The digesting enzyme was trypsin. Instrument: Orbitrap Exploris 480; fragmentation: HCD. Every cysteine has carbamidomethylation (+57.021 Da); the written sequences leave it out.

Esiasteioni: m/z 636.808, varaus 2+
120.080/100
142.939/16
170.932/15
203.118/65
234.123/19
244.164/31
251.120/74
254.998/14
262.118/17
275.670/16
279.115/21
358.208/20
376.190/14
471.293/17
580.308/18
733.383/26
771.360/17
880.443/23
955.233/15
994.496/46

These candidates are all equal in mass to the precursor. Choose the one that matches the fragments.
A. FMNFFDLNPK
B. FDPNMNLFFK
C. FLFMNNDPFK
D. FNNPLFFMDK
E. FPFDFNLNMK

The answer is A. For the b and y ions, the match counts are 7 for A, 0 for B, 0 for C, 2 for D and 0 for E.

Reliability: confident, 99%
Peak assignments: {"244.164": "y2", "358.208": "y3", "471.293": "y4", "733.383": "y6", "880.443": "y7", "994.496": "y8", "279.115": "b2", "251.120": "a2", "234.123": "int. NF-CO", "262.118": "int. NF", "120.080": "F immonium"}